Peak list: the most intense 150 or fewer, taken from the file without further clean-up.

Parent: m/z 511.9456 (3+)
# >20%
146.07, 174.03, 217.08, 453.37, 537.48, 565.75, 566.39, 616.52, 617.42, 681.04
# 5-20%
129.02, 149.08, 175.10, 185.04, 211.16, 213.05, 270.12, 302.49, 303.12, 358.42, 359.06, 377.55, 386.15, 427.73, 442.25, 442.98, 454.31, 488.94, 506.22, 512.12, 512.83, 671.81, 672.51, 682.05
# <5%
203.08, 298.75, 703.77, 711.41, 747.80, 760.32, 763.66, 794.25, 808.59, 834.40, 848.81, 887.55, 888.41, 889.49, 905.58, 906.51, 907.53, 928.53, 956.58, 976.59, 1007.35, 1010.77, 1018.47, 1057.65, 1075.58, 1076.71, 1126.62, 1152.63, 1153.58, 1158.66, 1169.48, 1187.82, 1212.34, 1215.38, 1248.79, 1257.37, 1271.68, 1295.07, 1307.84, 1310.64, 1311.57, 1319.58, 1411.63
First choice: (+42.01)-METGPAPLVAPPRR (high)
Formula: C67H112N20O19S; Calculated monoisotopic mass: 1532.8133 Da; Error: +1.1 ppm; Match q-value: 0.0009; Species: Mus musculus
Labelled peaks:
146.07  a1
174.03  b1
270.12  y7+++
298.75  y5++
302.49  y8+++
303.12  b2
377.55  y11+++
386.15  b3-H2O
442.98  b4-H2O
453.37  y8++
488.94  y9++
506.22  prec-H2O+++
537.48  y10++
565.75  y11++
616.52  y12++
681.04  y13++
905.58  y8
906.51  y8 M+1

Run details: Sample from Mus musculus. Experimental condition: strain: Swiss; material: brain synaptic membrane fraction; time: postnatal day 15; extract: immunoprecipitation, on-bead tryptic digest. For digestion, trypsin was used. The instrument in this experiment was Orbitrap Fusion Lumos; ions were fragmented by HCD. Fragment masses are of low resolution, good to about 0.5 m/z.